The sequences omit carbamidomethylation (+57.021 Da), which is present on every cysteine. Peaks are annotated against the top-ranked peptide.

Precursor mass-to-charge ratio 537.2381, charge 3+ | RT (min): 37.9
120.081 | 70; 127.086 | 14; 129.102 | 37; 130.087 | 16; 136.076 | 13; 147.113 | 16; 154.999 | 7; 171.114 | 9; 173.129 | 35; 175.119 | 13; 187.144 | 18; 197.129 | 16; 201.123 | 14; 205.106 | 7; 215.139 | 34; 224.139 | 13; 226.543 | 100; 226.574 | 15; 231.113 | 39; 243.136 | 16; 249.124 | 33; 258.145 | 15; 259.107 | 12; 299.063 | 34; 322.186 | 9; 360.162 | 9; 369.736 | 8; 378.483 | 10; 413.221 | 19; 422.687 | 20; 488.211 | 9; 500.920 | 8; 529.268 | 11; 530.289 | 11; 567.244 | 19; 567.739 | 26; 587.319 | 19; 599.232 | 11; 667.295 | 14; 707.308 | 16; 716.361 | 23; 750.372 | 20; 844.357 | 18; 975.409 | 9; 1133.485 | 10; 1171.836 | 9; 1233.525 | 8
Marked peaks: immonium F = 120.08, y1-H2O = 129.10, y1-NH3 = 130.09, y1 = 147.11, a2 = 249.12, y2-NH3 = 258.15, b2-H2O = 259.11, b3-H2O = 360.16, y7²⁺ = 422.69, y8²⁺ = 488.21, y10²⁺ = 567.24, y12²⁺ = 667.30, y6 = 707.31, y7 = 844.36, y8 = 975.41, y10 = 1133.49
Shortlist: {"EFTVSAMHGDMEQK": 0.90}
Formula: C67H104N18O24S2 | Monoisotopic mass: 1608.6912 Da

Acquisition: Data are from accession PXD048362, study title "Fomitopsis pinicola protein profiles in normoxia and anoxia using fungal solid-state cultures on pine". The analysed material came from Fomitopsis pinicola. Digestion enzyme: trypsin. MS/MS acquired on Orbitrap Exploris 480.